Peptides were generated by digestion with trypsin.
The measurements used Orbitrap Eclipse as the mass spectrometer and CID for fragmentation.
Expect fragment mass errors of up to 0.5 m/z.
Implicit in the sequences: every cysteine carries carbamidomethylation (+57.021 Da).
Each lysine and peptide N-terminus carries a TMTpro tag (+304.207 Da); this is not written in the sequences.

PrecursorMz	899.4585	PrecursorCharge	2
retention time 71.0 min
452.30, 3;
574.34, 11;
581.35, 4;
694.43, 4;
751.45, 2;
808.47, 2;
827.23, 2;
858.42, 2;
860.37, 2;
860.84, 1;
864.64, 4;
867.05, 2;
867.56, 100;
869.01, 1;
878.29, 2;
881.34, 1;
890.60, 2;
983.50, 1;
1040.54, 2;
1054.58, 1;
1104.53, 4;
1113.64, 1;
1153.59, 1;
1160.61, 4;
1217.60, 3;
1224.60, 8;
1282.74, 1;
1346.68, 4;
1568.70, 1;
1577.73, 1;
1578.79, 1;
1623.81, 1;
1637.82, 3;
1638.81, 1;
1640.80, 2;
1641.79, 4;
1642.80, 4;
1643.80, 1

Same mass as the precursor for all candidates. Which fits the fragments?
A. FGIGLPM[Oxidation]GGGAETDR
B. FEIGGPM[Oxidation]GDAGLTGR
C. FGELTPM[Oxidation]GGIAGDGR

B, FEIGGPM[Oxidation]GDAGLTGR. Series b and y, matched ions: 3 for A, 11 for B and 6 for C.

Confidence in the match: very high
Fragment matches:
* 574.34 = y6+
* 1224.60 = b9+
* 581.35 = b2+
* 1104.53 = y12+
* 1346.68 = y14+
* 694.43 = b3+
* 452.30 = b1+
* 1217.60 = y13+
* 890.60 = precursor-H2O++
* 808.47 = b5+
* 751.45 = b4+
* 1623.81 = b14+